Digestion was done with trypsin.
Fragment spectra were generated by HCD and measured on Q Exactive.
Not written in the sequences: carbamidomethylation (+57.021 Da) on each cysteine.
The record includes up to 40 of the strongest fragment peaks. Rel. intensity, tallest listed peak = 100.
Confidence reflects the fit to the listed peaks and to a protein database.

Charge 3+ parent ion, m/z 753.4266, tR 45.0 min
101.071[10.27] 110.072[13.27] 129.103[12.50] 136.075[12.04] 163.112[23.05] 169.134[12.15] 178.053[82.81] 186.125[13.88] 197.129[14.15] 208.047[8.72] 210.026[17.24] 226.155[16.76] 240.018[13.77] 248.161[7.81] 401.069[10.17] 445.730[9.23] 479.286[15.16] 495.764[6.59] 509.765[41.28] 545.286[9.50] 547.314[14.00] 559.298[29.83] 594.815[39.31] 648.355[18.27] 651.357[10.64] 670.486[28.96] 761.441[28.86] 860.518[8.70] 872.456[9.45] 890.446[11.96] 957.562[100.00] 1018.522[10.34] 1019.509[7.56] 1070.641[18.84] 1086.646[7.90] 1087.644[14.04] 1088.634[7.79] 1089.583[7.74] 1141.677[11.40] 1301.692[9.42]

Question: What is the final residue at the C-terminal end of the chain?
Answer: It is lysine (K).

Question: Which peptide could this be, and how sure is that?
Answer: KPHHIGGYQVALPVLTGLETK
How sure: high, 99%

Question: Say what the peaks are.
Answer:
  248.161 y2
  547.314 y5
  648.355 y6
  761.441 y7
  860.518 y8
  957.562 y9
  479.286 y9²⁺
  1070.641 y10
  1141.677 y11
  226.155 b2
  890.446 b8
  445.730 b8²⁺
  1018.522 b9
  509.765 b9²⁺
  559.298 b10²⁺
  594.815 b11²⁺
  1301.692 b12
  651.357 b12²⁺
  129.103 y1-H2O
  872.456 b8-H2O
  169.134 internal-PV-CO
  197.129 internal-PV
  101.071 Imm-Q
  110.072 Imm-H
  136.075 Imm-Y

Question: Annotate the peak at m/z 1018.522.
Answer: mz=1018.522; ion=b9; description=the first 9 residues (KPHHIGGYQ), charge 1+

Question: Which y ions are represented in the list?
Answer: y2, y5, y6, y7, y8, y9, y10 and y11.